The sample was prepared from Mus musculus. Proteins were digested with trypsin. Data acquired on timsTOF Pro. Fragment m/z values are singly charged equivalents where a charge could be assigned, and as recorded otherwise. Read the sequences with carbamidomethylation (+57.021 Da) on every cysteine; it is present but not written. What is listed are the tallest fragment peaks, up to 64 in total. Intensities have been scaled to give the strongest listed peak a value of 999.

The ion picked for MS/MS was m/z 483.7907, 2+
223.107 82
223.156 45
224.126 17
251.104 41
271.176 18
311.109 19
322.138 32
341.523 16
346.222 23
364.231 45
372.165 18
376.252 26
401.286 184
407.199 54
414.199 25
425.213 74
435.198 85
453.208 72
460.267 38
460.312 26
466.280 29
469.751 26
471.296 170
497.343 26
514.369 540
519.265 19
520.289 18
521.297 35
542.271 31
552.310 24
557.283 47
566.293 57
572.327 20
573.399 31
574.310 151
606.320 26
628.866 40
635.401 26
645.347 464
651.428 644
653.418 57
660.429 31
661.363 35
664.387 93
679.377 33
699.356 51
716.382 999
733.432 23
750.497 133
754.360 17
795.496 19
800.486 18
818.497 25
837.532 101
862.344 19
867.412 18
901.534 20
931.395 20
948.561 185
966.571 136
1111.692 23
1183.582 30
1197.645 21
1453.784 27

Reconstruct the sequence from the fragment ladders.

The neutral mass is 965.567 Da for the 2+ precursor at m/z 483.7907.

Series: y; read from: C-terminus; start: water plus a proton (19.018):
y? 401.286: +382.268 = a gap, left open
y? 514.369: +113.083 = L/I
y? 651.428: +137.059 = H
y? 750.497: +99.069 = V
y? 837.532: +87.035 = S
What remains between the final y ion and the whole peptide (MH+)? 129.04 = E

b series, N-terminal end first, starting from the mass of a proton (1.007):
b? 453.208: +452.201 = a gap, left open
b? 566.293: +113.085 = L/I
b? 679.377: +113.084 = L/I
Last b ion to whole peptide (MH+, less water): 269.19 = a gap, perhaps L/I + R

Putting the steps together: ESVHLL(269.19 Da). This is not a full sequence. L stands for leucine or isoleucine, which have the same mass.

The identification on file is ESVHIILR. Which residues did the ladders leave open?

LR weighs 269.185, for the gap of 269.19.
Total: 965.566 Da calculated, 965.567 Da from the precursor.

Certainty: 0.99
Peaks accounted for: y2-NH3 (271.176); internal HII (364.231); y3 (401.286); a4 (425.213); b4-H2O (435.198); b4 (453.208); y4-NH3 (497.343); y4 (514.369); b5 (566.293); y5 (651.428); b6-H2O (661.363); b6 (679.377); y6 (750.497); y7 (837.532); parent (966.571)